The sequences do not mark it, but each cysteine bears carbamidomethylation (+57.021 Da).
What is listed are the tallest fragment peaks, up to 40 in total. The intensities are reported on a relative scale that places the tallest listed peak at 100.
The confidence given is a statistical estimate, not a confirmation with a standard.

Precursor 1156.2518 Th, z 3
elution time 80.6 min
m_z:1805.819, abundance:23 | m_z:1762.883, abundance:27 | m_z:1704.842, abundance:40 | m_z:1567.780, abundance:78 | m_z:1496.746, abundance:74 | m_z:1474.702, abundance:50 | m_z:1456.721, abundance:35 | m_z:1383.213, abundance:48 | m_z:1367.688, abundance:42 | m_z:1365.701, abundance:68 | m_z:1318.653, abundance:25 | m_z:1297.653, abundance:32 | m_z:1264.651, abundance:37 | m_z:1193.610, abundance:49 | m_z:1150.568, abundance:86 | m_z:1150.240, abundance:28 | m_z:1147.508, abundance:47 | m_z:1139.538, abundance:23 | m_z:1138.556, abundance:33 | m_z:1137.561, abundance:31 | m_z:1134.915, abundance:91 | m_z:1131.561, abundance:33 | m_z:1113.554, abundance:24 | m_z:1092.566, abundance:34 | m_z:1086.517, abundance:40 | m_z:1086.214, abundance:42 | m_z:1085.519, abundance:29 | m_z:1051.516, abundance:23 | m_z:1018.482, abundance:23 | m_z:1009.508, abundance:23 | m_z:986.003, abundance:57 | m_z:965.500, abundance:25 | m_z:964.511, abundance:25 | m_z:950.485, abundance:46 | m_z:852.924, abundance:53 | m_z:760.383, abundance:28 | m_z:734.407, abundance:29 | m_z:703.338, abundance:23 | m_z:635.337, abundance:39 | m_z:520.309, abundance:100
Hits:
- VINDNFGIKEALM[Oxidation]TTVHAMTATQMVVDGTSKK (prob. 90%)
Mass error: +0.9 ppm
Explained intensity: 66%
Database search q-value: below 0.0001
Protein's organism: Ectocarpus siliculosus
Fragment ions:
520.309	y(5)
635.337	y(6)
734.407	y(7)
964.511	y(9)
1092.566	y(10)
1193.610	y(11)
1264.651	y(12)
1365.701	y(13)
1496.746	y(14)
1567.780	y(15)
1704.842	y(16)
852.924	y(16)(2+)
1297.653	y(24)(2+)
703.338	b(6)
1762.883	b(16)
950.485	b(17)(2+)
986.003	b(18)(2+)
1051.516	b(19)(2+)
1137.561	b(21)(2+)
1113.554	b(10)-17
1134.915	precursor-64(3+)
1150.240	precursor-18(3+)
1150.568	precursor-17(3+)

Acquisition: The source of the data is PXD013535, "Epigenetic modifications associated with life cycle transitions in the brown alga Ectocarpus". This sample is of Ectocarpus siliculosus origin. Conditions of this sample: strain: Ec32; material: histones from isolated nuclei; extract: acid-extracted histones, SDS-PAGE gel band, protease digest. Enzyme used for proteolysis: trypsin. The spectra come from Q Exactive HF-X, and fragmentation was by HCD.